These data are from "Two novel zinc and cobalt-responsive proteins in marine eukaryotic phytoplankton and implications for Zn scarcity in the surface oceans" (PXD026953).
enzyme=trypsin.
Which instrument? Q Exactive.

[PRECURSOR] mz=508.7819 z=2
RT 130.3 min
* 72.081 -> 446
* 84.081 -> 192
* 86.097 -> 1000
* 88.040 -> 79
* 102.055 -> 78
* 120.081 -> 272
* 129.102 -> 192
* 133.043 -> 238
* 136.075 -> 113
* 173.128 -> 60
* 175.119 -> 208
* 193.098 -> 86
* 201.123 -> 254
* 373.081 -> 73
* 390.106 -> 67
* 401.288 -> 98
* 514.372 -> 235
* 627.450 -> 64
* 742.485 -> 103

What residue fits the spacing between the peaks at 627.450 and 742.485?
It works out to 115.035, which fits aspartate (D) (residue mass 115.027).

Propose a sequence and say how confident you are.
- C(cam)NDLLLLR, 0.99

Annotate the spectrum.
86.10 = immonium L/I; 88.04 = immonium D; 133.04 = a1+; 175.12 = y1+; 373.08 = b3-NH3+; 390.11 = b3+; 401.29 = y3+; 514.37 = y4+; 627.45 = y5+; 742.49 = y6+

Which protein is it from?
UTP--glucose-1-phosphate uridylyltransferase (THAPSDRAFT_262059, B8C141, Thalassiosira pseudonana), residues 330 to 337 (not unique: other genes encoding it, 1).

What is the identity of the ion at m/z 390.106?
You are looking at b3+ at m/z 390.106, which corresponds to the first 3 residues (CND), charge 1+.

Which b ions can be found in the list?
b3.